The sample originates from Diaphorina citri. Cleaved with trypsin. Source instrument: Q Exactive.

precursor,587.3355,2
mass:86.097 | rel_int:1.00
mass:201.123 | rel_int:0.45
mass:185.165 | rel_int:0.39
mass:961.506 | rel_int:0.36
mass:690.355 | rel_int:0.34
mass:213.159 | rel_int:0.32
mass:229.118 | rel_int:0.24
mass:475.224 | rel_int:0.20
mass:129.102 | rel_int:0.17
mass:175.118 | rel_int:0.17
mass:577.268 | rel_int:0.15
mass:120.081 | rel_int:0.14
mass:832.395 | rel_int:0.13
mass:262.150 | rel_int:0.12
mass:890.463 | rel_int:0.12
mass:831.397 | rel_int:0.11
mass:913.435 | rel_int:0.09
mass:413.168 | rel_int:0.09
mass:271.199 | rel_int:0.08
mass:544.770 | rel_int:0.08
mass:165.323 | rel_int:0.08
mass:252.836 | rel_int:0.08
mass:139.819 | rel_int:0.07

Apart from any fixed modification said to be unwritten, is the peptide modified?
No modifications to list.

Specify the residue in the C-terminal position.
Arginine [R].

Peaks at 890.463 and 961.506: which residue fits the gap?
A residue mass of 71.037, that of alanine (A), matches the observed gap of 71.043.

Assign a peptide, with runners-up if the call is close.
VLATVIWESR, almost certain, 99%

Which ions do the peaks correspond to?
y1 at 175.118, y2 at 262.150, y4 at 577.268, y5 at 690.355, y7 at 890.463, y8 at 961.506, b2 at 213.159, a2 at 185.165, int TV at 201.123, immonium L/I at 86.097

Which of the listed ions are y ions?
y1, y2, y4, y5, y7 and y8.

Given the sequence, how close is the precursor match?
Theoretical m/z 587.3350; mass error +0.9 ppm.

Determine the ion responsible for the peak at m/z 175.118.
The peak at m/z 175.118 is the ion y1, which here means the last residue (R), charge 1+.

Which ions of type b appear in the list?
b2.